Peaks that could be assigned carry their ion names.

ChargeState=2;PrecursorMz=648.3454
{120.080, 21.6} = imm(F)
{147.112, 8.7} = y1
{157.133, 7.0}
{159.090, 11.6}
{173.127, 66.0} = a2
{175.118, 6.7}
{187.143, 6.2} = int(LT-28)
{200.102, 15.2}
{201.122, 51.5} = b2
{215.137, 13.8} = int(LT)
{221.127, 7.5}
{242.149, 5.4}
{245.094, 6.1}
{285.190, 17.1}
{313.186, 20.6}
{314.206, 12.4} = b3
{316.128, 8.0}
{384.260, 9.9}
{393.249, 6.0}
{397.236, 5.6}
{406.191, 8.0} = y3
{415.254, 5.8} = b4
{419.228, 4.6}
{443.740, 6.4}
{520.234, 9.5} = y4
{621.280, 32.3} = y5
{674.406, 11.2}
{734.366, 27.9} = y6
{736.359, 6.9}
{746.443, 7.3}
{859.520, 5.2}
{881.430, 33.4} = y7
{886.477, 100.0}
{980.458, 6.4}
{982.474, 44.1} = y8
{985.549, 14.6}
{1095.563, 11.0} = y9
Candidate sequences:
#1 SLLTFLTND(+57.02)SK (0.75)
#2 anything else (0.25)
Precursor neutral mass: 1294.676 Da

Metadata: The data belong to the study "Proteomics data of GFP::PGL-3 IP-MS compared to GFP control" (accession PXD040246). Taxonomy: Caenorhabditis elegans. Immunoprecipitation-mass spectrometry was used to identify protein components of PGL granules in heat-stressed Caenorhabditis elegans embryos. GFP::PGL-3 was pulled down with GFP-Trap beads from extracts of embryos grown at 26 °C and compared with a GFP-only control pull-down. Sample details: material: embryos; treatment: heat stress (26 °C); extract: GFP-Trap immunoprecipitation. Peptides were generated by digestion with trypsin. Instrument: Orbitrap Exploris 480, HCD.